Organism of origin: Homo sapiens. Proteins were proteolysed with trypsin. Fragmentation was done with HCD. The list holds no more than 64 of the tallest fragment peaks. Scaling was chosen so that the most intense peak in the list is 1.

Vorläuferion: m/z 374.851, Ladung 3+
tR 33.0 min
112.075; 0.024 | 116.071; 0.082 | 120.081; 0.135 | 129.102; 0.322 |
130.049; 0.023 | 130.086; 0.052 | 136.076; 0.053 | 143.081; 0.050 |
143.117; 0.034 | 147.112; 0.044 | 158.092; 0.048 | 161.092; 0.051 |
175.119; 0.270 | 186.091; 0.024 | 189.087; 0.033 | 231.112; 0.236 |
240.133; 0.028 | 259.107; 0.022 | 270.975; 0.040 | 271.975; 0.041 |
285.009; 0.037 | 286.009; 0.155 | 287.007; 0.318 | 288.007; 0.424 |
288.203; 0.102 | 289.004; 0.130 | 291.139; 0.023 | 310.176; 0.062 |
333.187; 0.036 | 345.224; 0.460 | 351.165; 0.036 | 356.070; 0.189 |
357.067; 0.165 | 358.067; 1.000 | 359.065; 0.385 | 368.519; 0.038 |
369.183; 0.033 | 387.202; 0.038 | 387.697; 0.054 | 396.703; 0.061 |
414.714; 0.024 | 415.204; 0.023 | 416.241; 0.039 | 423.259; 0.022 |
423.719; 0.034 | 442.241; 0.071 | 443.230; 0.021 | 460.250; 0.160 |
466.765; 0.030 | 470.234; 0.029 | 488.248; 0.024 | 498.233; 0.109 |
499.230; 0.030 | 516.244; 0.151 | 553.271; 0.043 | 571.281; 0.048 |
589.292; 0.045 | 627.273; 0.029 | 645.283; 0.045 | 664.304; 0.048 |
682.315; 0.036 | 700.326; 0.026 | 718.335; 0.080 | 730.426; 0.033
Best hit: Q(deam)FKEEDGLR, near certain, 99%
Mods: deamidation on Q1 | Theoretical neutral mass: 1121.5353 Da | Matched intensity: 28% | Bonds covered: 7 of 8 | From protein: Vesicle-associated membrane protein-associated protein B/C (VAPB, O95292) | Protein positions: 189-197 | Neutral mass: 1121.531 Da
Fragment annotation: 120.081 [imm F] | 158.092 [y(1)-17] | 175.119 [y(1)] | 259.107 [b(2)-18] | 288.203 [y(2)] | 345.224 [y(3)] | 387.202 [b(3)-18] | 414.714 [y(7)-18^2] | 415.204 [y(7)-17^2] | 423.719 [y(7)^2] | 442.241 [y(4)-18] | 460.250 [y(4)] | 488.248 [y(8)-18^2] | 516.244 [b(4)-18] | 571.281 [y(5)-18] | 589.292 [y(5)] | 645.283 [b(5)-18] | 700.326 [y(6)-18] | 718.335 [y(6)]